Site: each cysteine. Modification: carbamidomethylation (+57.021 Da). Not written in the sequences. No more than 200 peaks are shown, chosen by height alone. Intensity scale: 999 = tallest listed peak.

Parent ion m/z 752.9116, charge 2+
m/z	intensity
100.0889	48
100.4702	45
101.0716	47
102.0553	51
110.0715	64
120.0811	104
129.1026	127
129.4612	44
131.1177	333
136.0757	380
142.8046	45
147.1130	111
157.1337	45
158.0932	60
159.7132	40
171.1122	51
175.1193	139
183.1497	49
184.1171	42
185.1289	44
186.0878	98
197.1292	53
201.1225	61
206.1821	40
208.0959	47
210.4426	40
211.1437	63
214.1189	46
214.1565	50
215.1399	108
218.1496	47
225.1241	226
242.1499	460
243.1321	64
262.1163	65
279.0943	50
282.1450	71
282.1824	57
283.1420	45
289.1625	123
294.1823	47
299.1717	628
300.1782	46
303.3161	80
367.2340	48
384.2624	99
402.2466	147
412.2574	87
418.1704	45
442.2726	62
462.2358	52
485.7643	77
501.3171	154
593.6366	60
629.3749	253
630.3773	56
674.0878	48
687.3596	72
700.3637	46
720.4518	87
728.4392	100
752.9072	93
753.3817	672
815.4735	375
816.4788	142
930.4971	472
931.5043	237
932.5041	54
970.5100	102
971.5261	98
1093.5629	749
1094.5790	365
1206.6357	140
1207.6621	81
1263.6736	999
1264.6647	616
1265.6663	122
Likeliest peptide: LQGLYDSVQVINR [0.99]
PTMs: none | Calculated mass: 1503.8045 Da | Mass error: +2.7 ppm | Matched intensity: 59% | Bonds covered: 11 of 12 | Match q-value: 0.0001 | Measured neutral mass: 1503.809 Da | Order taken from the database: L1-Q2
Labelled peaks:
- Q immonium, 101.0716
- Y immonium, 136.0757
- y1-NH3, 158.0932
- internal GL, 171.1122
- y1, 175.1193
- internal QG, 186.0878
- a2, 214.1565
- b2-NH3, 225.1241
- b2, 242.1499
- b3-NH3, 282.1450
- y2, 289.1625
- b3, 299.1717
- b3 isotope, 300.1782
- a4, 384.2624
- y3, 402.2466
- b4, 412.2574
- internal QGLY, 462.2358
- y4, 501.3171
- y5, 629.3749
- y5 isotope, 630.3773
- y12-H2O²⁺, 687.3596
- y6, 728.4392
- precursor²⁺, 752.9072
- y7, 815.4735
- y7 isotope, 816.4788
- y8, 930.4971
- y8 isotope, 931.5043
- y8 2nd isotope, 932.5041
- y9, 1093.5629
- y10, 1206.6357
- y11, 1263.6736

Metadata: Peptides were generated by digestion with trypsin. Frag. method: HCD.